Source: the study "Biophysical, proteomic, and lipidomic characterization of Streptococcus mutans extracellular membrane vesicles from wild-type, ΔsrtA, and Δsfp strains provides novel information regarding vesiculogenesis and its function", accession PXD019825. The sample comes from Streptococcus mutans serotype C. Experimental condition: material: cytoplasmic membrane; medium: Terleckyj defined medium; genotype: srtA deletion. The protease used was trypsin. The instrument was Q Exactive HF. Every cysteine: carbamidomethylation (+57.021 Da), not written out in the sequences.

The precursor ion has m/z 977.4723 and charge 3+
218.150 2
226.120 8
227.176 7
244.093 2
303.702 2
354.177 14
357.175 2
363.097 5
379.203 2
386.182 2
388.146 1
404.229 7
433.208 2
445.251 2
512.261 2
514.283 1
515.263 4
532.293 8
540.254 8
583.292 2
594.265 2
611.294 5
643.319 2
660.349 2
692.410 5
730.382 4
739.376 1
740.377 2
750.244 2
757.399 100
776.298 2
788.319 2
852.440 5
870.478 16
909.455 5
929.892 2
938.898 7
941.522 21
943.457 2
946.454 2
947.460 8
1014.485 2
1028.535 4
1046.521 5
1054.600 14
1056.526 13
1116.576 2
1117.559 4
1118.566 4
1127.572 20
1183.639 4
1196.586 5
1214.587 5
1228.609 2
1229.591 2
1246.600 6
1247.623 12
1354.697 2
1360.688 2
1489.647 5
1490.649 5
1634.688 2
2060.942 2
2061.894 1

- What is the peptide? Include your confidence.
  LLLSHQCGFASCDSGNELAIPQQWAK
ID confidence: very high, 99%

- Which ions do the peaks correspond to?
  218.15 is y2; 226.12 is int(PQ); 227.18 is b2; 244.09 is int(NE); 354.18 is int(PQQ); 357.18 is int(NEL); 363.10 is int(SCD); 379.20 is y6^2+; 386.18 is int(QWA); 388.15 is int(SGNE); 404.23 is y3; 515.26 is y4-NH3; 532.29 is y4; 540.25 is int(PQQW); 611.29 is int(PQQWA); 643.32 is y5-NH3; 660.35 is y5; 692.41 is b6; 740.38 is y6-NH3; 757.40 is y6; 852.44 is b7; 870.48 is y7; 909.46 is b8; 929.89 is b17-H2O^2+; 938.90 is b17^2+; 941.52 is y8; 1028.54 is a9; 1054.60 is y9; 1056.53 is b9; 1127.57 is b10; 1183.64 is y10; 1196.59 is b11-H2O; 1214.59 is b11; 1354.70 is y12; 1489.65 is b13; 1490.65 is b13 13C; 2060.94 is b19; 2061.89 is y19-NH3

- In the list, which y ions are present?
  y2, y3, y4, y5, y6, y7, y8, y9, y10 and y12.

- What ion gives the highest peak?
  That peak, m/z 757.399, is y6: the last 6 residues (PQQWAK), charge 1+.

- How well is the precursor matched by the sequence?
  The m/z should be 977.4690 in theory, so the error is +3.4 ppm.